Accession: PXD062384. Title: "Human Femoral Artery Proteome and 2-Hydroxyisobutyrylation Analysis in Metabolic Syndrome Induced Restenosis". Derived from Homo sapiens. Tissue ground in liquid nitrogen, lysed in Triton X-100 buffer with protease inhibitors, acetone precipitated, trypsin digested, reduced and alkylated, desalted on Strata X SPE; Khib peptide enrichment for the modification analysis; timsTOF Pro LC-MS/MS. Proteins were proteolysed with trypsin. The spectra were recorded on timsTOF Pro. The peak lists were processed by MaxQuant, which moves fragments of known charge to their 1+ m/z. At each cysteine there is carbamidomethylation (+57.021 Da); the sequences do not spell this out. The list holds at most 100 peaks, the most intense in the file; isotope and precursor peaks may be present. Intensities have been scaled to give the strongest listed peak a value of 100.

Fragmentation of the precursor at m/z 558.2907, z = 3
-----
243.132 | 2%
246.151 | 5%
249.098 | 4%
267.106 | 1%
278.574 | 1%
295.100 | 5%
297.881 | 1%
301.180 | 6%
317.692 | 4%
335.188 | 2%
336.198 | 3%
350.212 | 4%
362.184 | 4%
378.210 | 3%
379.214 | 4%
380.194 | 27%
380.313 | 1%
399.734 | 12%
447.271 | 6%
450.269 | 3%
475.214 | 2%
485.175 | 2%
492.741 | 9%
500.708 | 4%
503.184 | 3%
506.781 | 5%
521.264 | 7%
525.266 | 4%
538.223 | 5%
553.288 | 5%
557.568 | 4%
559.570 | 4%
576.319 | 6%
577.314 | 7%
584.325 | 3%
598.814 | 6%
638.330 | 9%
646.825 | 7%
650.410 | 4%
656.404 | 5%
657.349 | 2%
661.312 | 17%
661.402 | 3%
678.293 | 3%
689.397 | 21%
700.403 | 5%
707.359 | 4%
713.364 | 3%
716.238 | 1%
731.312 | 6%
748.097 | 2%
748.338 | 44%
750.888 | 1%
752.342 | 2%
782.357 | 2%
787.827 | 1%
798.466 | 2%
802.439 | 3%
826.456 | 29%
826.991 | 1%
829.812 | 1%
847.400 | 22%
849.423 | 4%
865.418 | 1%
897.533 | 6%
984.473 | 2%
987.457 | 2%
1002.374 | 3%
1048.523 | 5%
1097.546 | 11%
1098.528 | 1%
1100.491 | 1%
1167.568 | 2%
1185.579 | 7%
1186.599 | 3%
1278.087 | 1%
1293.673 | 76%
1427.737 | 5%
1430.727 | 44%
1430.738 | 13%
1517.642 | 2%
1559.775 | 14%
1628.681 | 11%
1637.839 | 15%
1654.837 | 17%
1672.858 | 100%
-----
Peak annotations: b2 243.132 | b6-H2O++ 336.198 | b3-H2O 362.184 | b3 380.194 | internal HPVL 447.271 | y8++ 492.741 | b9++ 506.781 | b5 576.319 | y10++ 598.814 | y11-H2O++ 638.330 | y5 661.312 | a6 661.402 | b6 689.397 | y12-NH3++ 707.359 | y6-NH3 731.312 | y6 748.338 | a7 798.466 | b7 826.456 | y7 847.400 | y8 984.473 | y9 1097.546 | y11 1293.673 | b12 1427.737 | y12 1430.727 | y13 1559.775 | precursor 1672.858
Assignment: LEHPVLHVSWNDAR (prob. 99%)
Explained intensity: 66%
Backbone bonds with an ion: 10 of 13
Protein match: Inactive C-alpha-formylglycine-generating enzyme 2 (SUMF2, Q8NBJ7)
Location: 140-153
Taxon: Homo sapiens
Observed mass: 1671.850 Da
Stretches of unproven order: W10-D12, A13-R14